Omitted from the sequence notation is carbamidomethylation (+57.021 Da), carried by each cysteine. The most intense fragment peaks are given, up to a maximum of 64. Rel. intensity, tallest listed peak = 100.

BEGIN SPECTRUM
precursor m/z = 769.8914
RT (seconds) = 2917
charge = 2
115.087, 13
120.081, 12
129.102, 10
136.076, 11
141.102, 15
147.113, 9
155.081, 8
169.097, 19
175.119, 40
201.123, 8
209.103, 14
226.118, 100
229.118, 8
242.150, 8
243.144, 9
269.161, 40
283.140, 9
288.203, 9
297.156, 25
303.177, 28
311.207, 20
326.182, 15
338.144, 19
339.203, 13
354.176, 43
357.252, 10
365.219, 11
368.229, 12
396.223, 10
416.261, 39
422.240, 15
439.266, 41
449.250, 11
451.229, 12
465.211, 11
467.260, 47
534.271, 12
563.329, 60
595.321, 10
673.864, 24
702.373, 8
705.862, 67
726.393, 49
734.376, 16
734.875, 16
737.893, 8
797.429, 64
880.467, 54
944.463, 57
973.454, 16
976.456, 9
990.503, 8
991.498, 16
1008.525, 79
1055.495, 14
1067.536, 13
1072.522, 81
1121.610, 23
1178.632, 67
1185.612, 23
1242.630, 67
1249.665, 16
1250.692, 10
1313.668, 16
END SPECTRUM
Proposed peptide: AGPAGLQM(+15.99)AYFLQR [99%]
Mods: oxidation on M8 | Calculated mass: 1537.7711 Da | Bonds covered: 13 of 13 | Protein: FAD-dependent oxidoreductase domain-containing protein 2 (FOXRED2, Q8IWF2) | Protein positions: 38-51 | Organism: Homo sapiens | Observed mass: 1537.768 Da
Matched peaks:
175.119	y1
303.177	y2
416.261	y3
563.329	y4
726.393	y5
797.429	y6
944.463	y7
1072.522	y8
1185.612	y9
1242.630	y10
1313.668	y11
705.862	y12++
734.376	y13++
226.118	b3
297.156	b4
354.176	b5
467.260	b6
595.321	b7
976.456	b10
880.467	y7-CH4SO
1008.525	y8-CH4SO
1055.495	y8-NH3
1121.610	y9-CH4SO
1178.632	y10-CH4SO
1249.665	y11-CH4SO
673.864	y12-CH4SO++
702.373	y13-CH4SO++
449.250	b6-H2O
269.161	a4
326.182	a5
439.266	a6
737.893	parent-CH4SO++
141.102	internal PA-CO
155.081	internal GP
169.097	internal PA
242.150	internal LQ
283.140	internal GPAG
339.203	internal PAGL
120.081	imm(F)
136.076	imm(Y)
734.875	y13++ isotope

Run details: organism=Homo sapiens. How were the ions fragmented? By HCD.